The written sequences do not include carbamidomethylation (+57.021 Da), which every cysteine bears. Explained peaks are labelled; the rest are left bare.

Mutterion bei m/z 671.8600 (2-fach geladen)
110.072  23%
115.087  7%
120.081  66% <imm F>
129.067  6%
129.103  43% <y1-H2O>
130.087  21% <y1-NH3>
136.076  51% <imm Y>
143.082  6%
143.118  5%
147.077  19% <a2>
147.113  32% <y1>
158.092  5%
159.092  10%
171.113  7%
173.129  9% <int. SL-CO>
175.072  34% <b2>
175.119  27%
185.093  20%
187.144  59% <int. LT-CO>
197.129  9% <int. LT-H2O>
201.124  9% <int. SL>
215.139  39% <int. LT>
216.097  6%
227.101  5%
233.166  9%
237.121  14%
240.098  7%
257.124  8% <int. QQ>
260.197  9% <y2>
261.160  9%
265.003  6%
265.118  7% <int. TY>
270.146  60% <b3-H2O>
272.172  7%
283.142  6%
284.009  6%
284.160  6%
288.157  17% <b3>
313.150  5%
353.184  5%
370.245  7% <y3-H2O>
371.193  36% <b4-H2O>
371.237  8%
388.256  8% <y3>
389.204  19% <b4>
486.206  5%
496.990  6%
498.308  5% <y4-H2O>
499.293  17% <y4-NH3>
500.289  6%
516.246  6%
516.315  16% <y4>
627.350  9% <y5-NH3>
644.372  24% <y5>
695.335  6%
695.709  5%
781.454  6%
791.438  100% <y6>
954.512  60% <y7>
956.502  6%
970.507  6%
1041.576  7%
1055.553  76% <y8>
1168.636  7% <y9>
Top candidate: SSLTYFQQQLK (confidence 0.90)
Modifications: none | Molecular formula: C61H95N15O19 | Monoisotopic mass: 1341.6929 Da | Bonds covered: 9 of 10 | From protein: Lysine-specific demethylase 2B (KDM2B, Q8NHM5) | Precursor neutral mass: 1341.705 Da

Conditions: The sample derives from Homo sapiens. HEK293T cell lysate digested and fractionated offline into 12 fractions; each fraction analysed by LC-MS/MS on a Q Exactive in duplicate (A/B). Experimental condition: strain: HEK293T; material: cells; method: Q Exactive, data-dependent MS/MS. Cleavage enzyme: trypsin. Dissociation method: HCD.